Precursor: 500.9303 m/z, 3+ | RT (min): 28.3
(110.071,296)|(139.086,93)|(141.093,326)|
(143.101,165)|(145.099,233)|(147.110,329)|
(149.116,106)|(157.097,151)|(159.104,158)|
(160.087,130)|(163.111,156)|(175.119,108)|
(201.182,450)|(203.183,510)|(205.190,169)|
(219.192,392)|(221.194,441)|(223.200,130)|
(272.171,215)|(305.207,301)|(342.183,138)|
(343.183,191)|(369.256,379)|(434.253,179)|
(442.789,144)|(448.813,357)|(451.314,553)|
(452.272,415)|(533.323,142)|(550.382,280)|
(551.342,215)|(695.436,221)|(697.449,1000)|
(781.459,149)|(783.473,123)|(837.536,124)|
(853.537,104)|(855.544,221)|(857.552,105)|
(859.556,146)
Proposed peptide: (itraq8)-EVIMDHAEPR
Est. probability: 0.90
PTMs: an iTRAQ 8-plex tag on the N-terminus | Calculated monoisotopic mass: 1499.7709 Da | Explained intensity: 9% | Bonds covered: 4 of 9 | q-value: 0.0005 | From protein: Putative basement membrane-specific heparan sulfate proteoglycan core protein isoform X11 (C7M84_005268, A0A3R7SUV3) | Taxon: Penaeus vannamei | Neutral mass: 1499.769 Da | Residues the ladder does not order: I3-E8
Annotated peaks:
(110.071,296) <Imm-H>|(139.086,93) <?>|(141.093,326) <?>|
(143.101,165) <?>|(145.099,233) <?>|(147.110,329) <?>|
(149.116,106) <?>|(157.097,151) <?>|(159.104,158) <?>|
(160.087,130) <?>|(163.111,156) <?>|(175.119,108) <y1>|
(201.182,450) <?>|(203.183,510) <?>|(205.190,169) <?>|
(219.192,392) <?>|(221.194,441) <?>|(223.200,130) <?>|
(272.171,215) <y2>|(305.207,301) <?>|(342.183,138) <?>|
(343.183,191) <?>|(369.256,379) <?>|(434.253,179) <b1>|
(442.789,144) <?>|(448.813,357) <?>|(451.314,553) <?>|
(452.272,415) <?>|(533.323,142) <b2>|(550.382,280) <?>|
(551.342,215) <?>|(695.436,221) <?>|(697.449,1000) <?>|
(781.459,149) <?>|(783.473,123) <?>|(837.536,124) <?>|
(853.537,104) <?>|(855.544,221) <?>|(857.552,105) <?>|
(859.556,146) <?>

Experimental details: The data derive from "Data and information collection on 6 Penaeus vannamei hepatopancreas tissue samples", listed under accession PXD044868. Source organism: Penaeus vannamei. Sample details: material: hepatopancreas; treatment: white spot syndrome virus infection; time: 12 h post infection. For digestion, trypsin was used. The instrument used was Q Exactive HF.